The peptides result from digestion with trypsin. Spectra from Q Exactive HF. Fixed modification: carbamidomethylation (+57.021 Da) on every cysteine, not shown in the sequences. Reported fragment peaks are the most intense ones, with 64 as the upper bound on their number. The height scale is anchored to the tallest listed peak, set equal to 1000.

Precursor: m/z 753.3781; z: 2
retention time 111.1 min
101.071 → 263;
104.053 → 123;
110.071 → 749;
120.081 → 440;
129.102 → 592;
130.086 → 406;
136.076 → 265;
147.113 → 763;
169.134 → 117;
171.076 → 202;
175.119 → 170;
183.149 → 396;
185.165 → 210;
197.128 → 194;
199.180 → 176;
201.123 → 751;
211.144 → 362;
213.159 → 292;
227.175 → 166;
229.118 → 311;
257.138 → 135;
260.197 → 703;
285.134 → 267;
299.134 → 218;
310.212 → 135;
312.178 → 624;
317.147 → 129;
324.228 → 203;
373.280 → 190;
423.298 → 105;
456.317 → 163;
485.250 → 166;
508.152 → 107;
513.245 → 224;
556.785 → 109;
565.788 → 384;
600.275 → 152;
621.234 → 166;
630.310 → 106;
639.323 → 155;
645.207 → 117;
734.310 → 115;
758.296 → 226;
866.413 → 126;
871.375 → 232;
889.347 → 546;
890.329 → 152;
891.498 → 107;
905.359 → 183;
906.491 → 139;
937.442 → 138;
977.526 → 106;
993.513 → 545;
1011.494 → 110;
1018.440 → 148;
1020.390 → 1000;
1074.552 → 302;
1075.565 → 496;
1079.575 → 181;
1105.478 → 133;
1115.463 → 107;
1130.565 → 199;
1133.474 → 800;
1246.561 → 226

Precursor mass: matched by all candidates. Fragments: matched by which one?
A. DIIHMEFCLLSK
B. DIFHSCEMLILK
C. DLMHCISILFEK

DIFHSCEMLILK, choice B.

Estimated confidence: confident
Explained peaks: 147.11 = y1 +K, 260.20 = y2 +L, 373.28 = y3 +I, 993.51 = y8, 1130.57 = y9 +H, 565.79 = y9^2+, 639.32 = y10^2+ +F, 229.12 = b2 +DI, 513.25 = b4 +FH, 600.28 = b5 +S, 889.35 = b7 +CE, 1020.39 = b8 +M, 1133.47 = b9 +L, 1246.56 = b10 +I, 129.10 = y1-18, 130.09 = y1-17, 556.79 = y9-18^2+, 1115.46 = b9-18, 201.12 = a2, 485.25 = a4, 1105.48 = a9, 199.18 = int. LI-28, 227.18 = int. LI, 257.14 = int. FH-28, 285.13 = int. FH, 508.15 = int. SCEM, 104.05 = Imm-M, 110.07 = Imm-H, 120.08 = Imm-F